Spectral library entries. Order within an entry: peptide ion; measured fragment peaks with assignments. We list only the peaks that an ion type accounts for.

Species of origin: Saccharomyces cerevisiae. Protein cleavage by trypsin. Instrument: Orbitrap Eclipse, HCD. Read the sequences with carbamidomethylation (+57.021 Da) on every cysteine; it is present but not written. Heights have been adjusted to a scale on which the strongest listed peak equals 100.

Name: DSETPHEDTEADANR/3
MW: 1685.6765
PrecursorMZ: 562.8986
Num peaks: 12
175.070 78 a2+
203.065 43 b2+
235.119 37 internal PH
360.200 43 y3+
475.225 46 y4+
546.260 87 y5+
579.239 56 y10++
627.771 100 y11++
678.290 32 y12++
733.810 42 y13-H2O++
742.818 40 y13++
1020.435 43 y9+
How sure: almost certain, 99%

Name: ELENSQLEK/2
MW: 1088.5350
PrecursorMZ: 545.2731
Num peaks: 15
215.138 81 a2+
225.122 21 b2-H2O+
243.134 26 b2+
258.144 61 y2-H2O+
276.155 62 y2+
389.237 21 y3+
472.241 18 y8-NH3++
517.299 14 y4+
536.765 28 precursor-NH3++
555.242 14 b5-H2O+
556.229 12 b5-NH3+
604.330 52 y5+
701.338 19 y6-NH3+
718.368 71 y6+
847.415 100 y7+
How sure: almost certain, 99%

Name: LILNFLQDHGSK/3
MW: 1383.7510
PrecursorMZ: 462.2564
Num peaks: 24
199.180 100 a2+
200.139 6 internal LN-CO
227.175 29 b2+
228.134 41 internal LN
234.123 19 internal NF-CO
262.119 7 internal NF
291.165 10 y3+
341.220 4 internal ILN
375.202 23 internal LNF
392.701 7 y7++
428.225 25 y4+
466.235 19 y8++
514.743 8 y9-NH3++
523.258 19 y9++
543.252 18 y5+
571.288 6 y10-NH3++
579.798 24 y10++
653.302 13 y6-H2O+
654.286 14 y6-NH3+
671.311 40 y6+
766.378 5 y7-H2O+
784.397 55 y7+
931.466 47 y8+
1045.506 21 y9+
How sure: almost certain, 99%